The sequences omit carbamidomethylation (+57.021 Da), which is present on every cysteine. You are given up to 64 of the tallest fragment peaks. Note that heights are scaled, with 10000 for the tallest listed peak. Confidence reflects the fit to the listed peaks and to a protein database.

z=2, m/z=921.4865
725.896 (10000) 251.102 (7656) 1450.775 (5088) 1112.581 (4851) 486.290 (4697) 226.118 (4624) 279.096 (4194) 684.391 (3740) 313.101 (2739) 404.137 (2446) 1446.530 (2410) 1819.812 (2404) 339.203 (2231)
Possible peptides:
* DYLPGALGGNVTPTPLEK [90%]
Mods: none
Formula: C83H132N20O27
Theoretical neutral mass: 1840.9571 Da
Error: +0.7 ppm
Explained intensity: 82%
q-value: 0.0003
Source protein: Enoyl reductase (ER) domain-containing protein (ASPBRDRAFT_28578, A0A1L9UNP7)
Residues: 288-305
Protein's organism: Aspergillus brasiliensis
Observed mass: 1840.958 Da
Order not fixed by the main ion series: D1-Y2, P4-L7, G8-T12, P13-T14, P15-K18
Fragment assignments:
725.896 (10000)(y15 2+) 251.102 (7656)(a2) 1450.775 (5088)(y15) 1112.581 (4851)(y11) 486.290 (4697)(y4) 226.118 (4624)(internal PGA) 279.096 (4194)(b2) 684.391 (3740)(y6) 313.101 (2739)(none) 404.137 (2446)(none) 1446.530 (2410)(none) 1819.812 (2404)(none) 339.203 (2231)(internal LPGA)

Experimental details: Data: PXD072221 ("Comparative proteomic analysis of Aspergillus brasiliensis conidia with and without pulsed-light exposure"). Sample from Aspergillus brasiliensis CBS 101740. The sample: strain: CBS 101740; material: conidia; treatment: untreated control; dose: 0 J/cm2. The peptides come from proteins digested with trypsin. These spectra were measured on Q Exactive HF.